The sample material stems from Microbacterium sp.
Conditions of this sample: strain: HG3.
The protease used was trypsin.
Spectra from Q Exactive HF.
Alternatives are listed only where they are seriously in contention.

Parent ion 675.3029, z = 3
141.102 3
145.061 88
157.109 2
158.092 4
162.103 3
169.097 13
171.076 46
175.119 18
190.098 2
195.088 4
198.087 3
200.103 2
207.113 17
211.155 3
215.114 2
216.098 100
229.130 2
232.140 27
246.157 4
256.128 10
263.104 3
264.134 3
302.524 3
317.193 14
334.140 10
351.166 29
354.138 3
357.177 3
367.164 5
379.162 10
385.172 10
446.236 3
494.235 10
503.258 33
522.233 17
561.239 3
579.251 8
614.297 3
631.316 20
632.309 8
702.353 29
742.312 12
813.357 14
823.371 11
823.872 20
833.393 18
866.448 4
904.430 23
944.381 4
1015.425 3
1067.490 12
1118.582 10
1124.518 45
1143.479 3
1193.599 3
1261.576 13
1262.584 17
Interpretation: SGAYPASEHGYAMAQGEAAR 99%
Mods: none
Calculated mass: 2022.8854 Da
Intensity explained: 74%
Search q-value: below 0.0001
Measured neutral mass: 2022.887 Da
Order not shown by the fragments: S1-G2, P5-E8
Peak assignments:
141.102 3 internal-PA-CO
145.061 88 b2
157.109 2 y1-H2O
158.092 4 y1-NH3
162.103 3 none
169.097 13 internal-PA
171.076 46 none
175.119 18 y1
190.098 2 none
195.088 4 internal-HG
198.087 3 b3-H2O
200.103 2 internal-AQ
207.113 17 none
211.155 3 none
215.114 2 none
216.098 100 b3
229.130 2 y2-NH3
232.140 27 none
246.157 4 y2
256.128 10 internal-PAS
263.104 3 none
264.134 3 none
302.524 3 none
317.193 14 y3
334.140 10 none
351.166 29 a4
354.138 3 internal-SEH
357.177 3 none
367.164 5 none
379.162 10 b4
385.172 10 internal-PASE
446.236 3 y4
494.235 10 none
503.258 33 y5
522.233 17 internal-PASEH
561.239 3 none
579.251 8 internal-PASEHG
614.297 3 none
631.316 20 y6
632.309 8 none
702.353 29 y7
742.312 12 none
813.357 14 none
823.371 11 y16²⁺
823.872 20 y16²⁺ iso1
833.393 18 y8
866.448 4 none
904.430 23 y9
944.381 4 none
1015.425 3 none
1067.490 12 y10
1118.582 10 none
1124.518 45 y11
1143.479 3 none
1193.599 3 none
1261.576 13 y12
1262.584 17 y12 iso1